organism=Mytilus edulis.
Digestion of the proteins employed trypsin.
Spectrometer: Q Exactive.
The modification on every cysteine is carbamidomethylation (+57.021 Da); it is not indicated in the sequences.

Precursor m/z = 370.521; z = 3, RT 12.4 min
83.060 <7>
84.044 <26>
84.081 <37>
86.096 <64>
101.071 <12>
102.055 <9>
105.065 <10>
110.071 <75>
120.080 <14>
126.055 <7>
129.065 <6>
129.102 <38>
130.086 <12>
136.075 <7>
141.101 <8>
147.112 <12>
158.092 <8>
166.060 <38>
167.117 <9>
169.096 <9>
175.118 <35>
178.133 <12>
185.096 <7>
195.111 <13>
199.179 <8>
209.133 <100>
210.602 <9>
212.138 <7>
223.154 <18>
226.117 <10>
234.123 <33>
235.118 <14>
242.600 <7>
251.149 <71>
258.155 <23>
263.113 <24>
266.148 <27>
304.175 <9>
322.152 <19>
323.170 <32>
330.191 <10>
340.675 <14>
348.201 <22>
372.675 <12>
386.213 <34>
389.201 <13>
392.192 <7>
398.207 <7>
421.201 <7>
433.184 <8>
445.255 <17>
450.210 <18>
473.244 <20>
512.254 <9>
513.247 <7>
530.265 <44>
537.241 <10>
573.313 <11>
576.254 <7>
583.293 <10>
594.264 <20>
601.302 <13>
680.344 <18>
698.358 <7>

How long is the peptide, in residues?
Number of residues: 10.

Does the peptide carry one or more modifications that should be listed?
Yes, the peptide has oxidation on M9.

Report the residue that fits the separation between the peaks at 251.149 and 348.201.
A difference of 97.052 is observed; it matches proline (P), residue mass 97.053.

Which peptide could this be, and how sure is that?
LHPPAGSQM[+15.9949]R
ID confidence: very strong, 99%

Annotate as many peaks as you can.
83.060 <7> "none"
84.044 <26> "imm. Q-NH3"
84.081 <37> "none"
86.096 <64> "imm. L/I"
101.071 <12> "imm. Q"
102.055 <9> "none"
105.065 <10> "none"
110.071 <75> "imm. H"
120.080 <14> "none"
126.055 <7> "none"
129.065 <6> "none"
129.102 <38> "none"
130.086 <12> "none"
136.075 <7> "none"
141.101 <8> "none"
147.112 <12> "none"
158.092 <8> "y1-NH3"
166.060 <38> "none"
167.117 <9> "none"
169.096 <9> "none"
175.118 <35> "y1"
178.133 <12> "none"
185.096 <7> "none"
195.111 <13> "none"
199.179 <8> "none"
209.133 <100> "none"
210.602 <9> "none"
212.138 <7> "none"
223.154 <18> "a2"
226.117 <10> "internal PAG"
234.123 <33> "none"
235.118 <14> "none"
242.600 <7> "none"
251.149 <71> "b2"
258.155 <23> "y2-CH4SO"
263.113 <24> "none"
266.148 <27> "internal PPA"
304.175 <9> "none"
322.152 <19> "y2"
323.170 <32> "internal PPAG"
330.191 <10> "b3-H2O"
340.675 <14> "none"
348.201 <22> "b3"
372.675 <12> "y7-H2O^2+"
386.213 <34> "y3-CH4SO"
389.201 <13> "none"
392.192 <7> "none"
398.207 <7> "none"
421.201 <7> "y8-H2O^2+"
433.184 <8> "y3-NH3"
445.255 <17> "b4"
450.210 <18> "y3"
473.244 <20> "y4-CH4SO"
512.254 <9> "none"
513.247 <7> "none"
530.265 <44> "y5-CH4SO"
537.241 <10> "y4"
573.313 <11> "b6"
576.254 <7> "y5-H2O"
583.293 <10> "none"
594.264 <20> "y5"
601.302 <13> "y6-CH4SO"
680.344 <18> "none"
698.358 <7> "y7-CH4SO"